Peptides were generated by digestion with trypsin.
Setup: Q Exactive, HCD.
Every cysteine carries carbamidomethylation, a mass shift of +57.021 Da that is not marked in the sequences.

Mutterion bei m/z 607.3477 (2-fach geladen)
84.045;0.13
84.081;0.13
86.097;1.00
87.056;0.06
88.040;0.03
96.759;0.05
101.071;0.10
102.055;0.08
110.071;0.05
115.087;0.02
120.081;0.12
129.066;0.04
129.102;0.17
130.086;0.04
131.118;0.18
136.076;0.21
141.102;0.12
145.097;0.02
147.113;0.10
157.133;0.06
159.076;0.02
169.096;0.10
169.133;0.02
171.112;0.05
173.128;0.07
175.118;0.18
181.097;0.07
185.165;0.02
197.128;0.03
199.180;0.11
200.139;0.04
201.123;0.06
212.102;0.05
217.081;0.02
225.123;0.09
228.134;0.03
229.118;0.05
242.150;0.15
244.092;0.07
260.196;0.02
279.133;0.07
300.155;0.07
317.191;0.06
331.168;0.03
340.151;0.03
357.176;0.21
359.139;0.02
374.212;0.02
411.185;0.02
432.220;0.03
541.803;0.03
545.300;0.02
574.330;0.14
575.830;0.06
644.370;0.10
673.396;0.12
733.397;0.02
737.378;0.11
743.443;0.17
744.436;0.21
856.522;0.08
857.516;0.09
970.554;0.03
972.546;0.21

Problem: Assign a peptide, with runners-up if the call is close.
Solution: LQDLAVSIAQR, 0.99

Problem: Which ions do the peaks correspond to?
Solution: Imm-Q-NH3 at 84.045 | Imm-L/I at 86.097 | Imm-D at 88.040 | Imm-Q at 101.071 | internal-AV at 171.112 | internal-SI-CO at 173.128 | y_1 at 175.118 | internal-SI at 201.123 | b_2-NH3 at 225.123 | internal-DL at 229.118 | b_2 at 242.150 | internal-QD at 244.092 | internal-DLA at 300.155 | b_3-NH3 at 340.151 | b_3 at 357.176 | y_3 at 374.212 | y_10-H2O++ at 541.803 | y_5 at 574.330 | y_6 at 673.396 | y_7 at 744.436 | y_8 at 857.516 | y_9 at 972.546
Probably co-isolated: M[Oxidation]PNIVLVDAAR, 2+, precursor 607.83. Ions: y_3 at 317.191 | b_3 at 359.139 | y_4 at 432.220 | y_6 at 644.370 | y_7 at 743.443 | y_8 at 856.522